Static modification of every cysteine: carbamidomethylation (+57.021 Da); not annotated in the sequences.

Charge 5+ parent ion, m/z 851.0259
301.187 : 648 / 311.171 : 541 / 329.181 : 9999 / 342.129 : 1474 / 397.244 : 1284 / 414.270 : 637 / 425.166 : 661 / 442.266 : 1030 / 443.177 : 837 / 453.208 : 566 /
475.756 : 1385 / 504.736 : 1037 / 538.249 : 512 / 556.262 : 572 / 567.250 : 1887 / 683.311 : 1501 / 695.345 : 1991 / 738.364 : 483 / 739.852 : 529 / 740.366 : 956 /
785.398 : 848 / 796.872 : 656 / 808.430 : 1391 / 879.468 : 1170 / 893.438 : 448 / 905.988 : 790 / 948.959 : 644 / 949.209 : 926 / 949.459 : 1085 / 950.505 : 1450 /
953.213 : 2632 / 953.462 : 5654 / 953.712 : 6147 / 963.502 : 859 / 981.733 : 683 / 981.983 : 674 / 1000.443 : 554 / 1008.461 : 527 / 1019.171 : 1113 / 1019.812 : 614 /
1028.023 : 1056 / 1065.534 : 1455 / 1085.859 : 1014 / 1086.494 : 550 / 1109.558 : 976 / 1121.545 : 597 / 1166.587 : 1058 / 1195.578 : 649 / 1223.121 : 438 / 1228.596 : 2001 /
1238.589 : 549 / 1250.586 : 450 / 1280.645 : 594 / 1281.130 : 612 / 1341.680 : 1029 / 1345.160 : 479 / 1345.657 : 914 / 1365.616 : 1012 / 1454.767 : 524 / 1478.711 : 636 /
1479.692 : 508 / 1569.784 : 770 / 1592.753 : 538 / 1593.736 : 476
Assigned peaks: 301.19 a3, 311.17 b3-H2O, 329.18 b3, 342.13 int. PED, 414.27 a4, 442.27 b4, 443.18 int. PEDT, 453.21 y3, 475.76 y8++, 556.26 int. PEDTI, 567.25 y4, 695.35 y5, 785.40 y13++, 808.43 y6, 879.47 y7, 905.99 y15++, 950.51 y8, 963.50 y16++, 1028.02 y17++, 1065.53 y9, 1109.56 y18++, 1223.12 y20++, 1228.60 y10, 1341.68 y11, 1345.16 y22++, 1345.66 y22++ isotope, 1454.77 y12, 1569.78 y13
Suggested sequence: TNLLPEDTISLHDIEDLNYEDIKDLLYDAALKNYDR
Confidence: firm, 99%
Other possibilities: none found
Modified residues: none | Chemical formula: C188H292N46O66 | Monoisotopic mass: 4250.0907 Da | Precursor mass error: +0.6 ppm | Bond coverage: 19 of 35 | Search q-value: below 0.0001 | Organism: Streptococcus mutans | Order not shown by the fragments: T1-L3, P5-I14, E15-D16, L17-N18, I22-K23, Y34-R36

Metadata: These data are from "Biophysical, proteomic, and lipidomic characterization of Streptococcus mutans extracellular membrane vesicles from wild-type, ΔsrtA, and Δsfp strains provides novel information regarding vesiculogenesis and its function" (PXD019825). The sample was taken from Streptococcus mutans serotype C. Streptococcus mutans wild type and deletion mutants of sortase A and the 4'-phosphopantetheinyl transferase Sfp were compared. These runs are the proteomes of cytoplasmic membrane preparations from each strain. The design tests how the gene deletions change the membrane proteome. The sample: material: cytoplasmic membrane; medium: Terleckyj defined medium; genotype: wild type. enzyme=trypsin. Measured on Q Exactive HF.